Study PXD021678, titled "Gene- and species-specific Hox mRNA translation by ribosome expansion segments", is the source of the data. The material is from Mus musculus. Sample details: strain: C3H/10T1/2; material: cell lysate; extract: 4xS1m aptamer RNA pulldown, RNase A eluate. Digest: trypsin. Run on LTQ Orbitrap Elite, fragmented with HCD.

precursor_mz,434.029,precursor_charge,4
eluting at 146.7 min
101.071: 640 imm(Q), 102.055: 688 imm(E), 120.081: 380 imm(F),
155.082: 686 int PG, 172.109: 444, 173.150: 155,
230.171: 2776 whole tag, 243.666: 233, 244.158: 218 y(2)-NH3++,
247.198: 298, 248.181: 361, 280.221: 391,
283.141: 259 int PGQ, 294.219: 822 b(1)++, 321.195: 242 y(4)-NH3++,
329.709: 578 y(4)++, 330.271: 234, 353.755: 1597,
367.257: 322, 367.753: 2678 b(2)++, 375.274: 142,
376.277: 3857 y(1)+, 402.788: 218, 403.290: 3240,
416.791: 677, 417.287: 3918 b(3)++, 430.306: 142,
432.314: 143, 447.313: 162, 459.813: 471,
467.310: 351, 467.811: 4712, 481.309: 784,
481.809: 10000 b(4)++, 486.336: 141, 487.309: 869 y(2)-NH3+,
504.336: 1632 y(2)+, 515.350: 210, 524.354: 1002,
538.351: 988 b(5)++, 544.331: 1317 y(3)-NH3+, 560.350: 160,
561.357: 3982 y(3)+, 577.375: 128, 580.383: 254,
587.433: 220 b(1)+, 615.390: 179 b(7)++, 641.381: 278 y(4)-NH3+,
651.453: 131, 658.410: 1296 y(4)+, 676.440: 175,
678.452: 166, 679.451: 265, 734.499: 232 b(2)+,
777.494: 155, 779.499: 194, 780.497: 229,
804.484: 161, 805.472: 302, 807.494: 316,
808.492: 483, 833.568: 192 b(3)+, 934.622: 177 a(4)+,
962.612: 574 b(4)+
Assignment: [TMT6plex]-K[TMT6plex]FVEIPGQK[TMT6plex]
Reliability: 99%
Modifications: a TMT 6/10/11-plex tag on the N-terminus, a TMT 6/10/11-plex tag on K1 and a TMT 6/10/11-plex tag on K9
Elemental formula: C73[13C]12H140N15[15N]3O19
Matched intensity: 67%
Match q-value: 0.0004
Protein match: Lupus La protein homolog (Ssb, P32067)
Organism: Mus musculus
Precursor neutral mass: 1732.087 Da
Order not fixed by the main ion series: none